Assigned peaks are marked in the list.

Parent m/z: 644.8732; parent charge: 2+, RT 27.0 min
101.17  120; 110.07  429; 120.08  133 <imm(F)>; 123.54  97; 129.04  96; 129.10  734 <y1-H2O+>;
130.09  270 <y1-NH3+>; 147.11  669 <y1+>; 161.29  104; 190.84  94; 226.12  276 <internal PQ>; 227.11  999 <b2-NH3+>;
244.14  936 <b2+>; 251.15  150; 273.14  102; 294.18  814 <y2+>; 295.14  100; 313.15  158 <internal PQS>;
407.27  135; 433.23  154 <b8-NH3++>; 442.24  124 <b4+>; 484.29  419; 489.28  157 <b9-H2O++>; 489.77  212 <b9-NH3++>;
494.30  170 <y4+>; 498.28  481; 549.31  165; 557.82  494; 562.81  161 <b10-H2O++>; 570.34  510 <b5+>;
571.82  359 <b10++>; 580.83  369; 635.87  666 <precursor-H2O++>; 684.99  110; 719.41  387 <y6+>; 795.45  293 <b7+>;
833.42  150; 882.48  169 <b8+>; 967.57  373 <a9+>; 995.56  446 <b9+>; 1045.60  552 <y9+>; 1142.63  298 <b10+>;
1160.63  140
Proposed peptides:
1) SRPTKPQSLFK (99%)
Mods: none | Calculated monoisotopic mass: 1287.7299 Da | Precursor mass error: +1.5 ppm | Matched intensity: 73% | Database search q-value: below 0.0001 | Organism: Bacillus atrophaeus

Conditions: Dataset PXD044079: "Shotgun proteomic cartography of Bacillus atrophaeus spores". Source species: Bacillus atrophaeus ATCC 9372. Sample conditions: strain: ATCC 9372; material: spores; extract: SDS-PAGE single band, trypsin digest. Cleavage enzyme: trypsin. These spectra were measured on Q Exactive HF.